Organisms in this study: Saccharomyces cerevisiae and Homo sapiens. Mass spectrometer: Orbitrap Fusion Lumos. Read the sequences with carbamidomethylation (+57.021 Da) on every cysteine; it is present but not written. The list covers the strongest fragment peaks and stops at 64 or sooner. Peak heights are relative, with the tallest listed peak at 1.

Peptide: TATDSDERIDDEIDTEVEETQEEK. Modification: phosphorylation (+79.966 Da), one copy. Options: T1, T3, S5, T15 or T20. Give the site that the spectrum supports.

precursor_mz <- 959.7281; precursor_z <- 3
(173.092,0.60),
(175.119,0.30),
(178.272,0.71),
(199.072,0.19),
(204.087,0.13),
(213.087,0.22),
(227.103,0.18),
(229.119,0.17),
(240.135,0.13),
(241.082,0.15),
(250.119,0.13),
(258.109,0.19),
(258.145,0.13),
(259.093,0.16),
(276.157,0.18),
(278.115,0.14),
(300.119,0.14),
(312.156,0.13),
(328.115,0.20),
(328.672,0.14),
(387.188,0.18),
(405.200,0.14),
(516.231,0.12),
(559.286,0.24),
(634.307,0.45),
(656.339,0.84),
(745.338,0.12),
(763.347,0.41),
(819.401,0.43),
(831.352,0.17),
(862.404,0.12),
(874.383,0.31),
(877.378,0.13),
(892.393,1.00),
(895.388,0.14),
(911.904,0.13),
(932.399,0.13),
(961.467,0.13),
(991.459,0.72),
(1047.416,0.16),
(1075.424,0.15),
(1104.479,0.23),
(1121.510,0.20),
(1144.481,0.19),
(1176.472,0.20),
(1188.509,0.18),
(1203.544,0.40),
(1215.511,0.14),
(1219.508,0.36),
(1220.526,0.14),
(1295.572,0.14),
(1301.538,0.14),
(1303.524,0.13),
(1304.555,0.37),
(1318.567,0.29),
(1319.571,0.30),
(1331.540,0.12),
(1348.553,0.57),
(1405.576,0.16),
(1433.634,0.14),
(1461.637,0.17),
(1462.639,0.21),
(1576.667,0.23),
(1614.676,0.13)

The site is T15: TATDSDERIDDEIDT[Phospho]EVEETQEEK. Putting the modification on T15 matches y5 at 634.307, y7 at 892.393 and y8 at 991.459; putting it on T20 does not. T15 accounts for b11 at 1219.508, b12 at 1348.553 and b14 at 1576.667, which S5 cannot do. A modification at T15 accounts for b11 at 1219.508, b12 at 1348.553 and b14 at 1576.667, whereas one at T3 does not.

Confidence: 0.99
Ions assigned:
y2 276.16
y3 405.20
y5 634.31
y6 763.35
y7 892.39
y8 991.46
b2 173.09
b10 1104.48
b11 1219.51
b12 1348.55
b13 1461.64
b14 1576.67
y2-H2O 258.15
y3-H2O 387.19
y4-NH3 516.23
y6-H2O 745.34
y7-H2O 874.38
y10-H3PO4 1203.54
y11-H3PO4 1318.57
b12-NH3 1331.54
a13 1433.63
int. ID 229.12
int. EE-H2O 241.08
int. QE 258.11
int. EE 259.09
b11 iso1 1220.53
y11-H3PO4 iso1 1319.57
b13 iso1 1462.64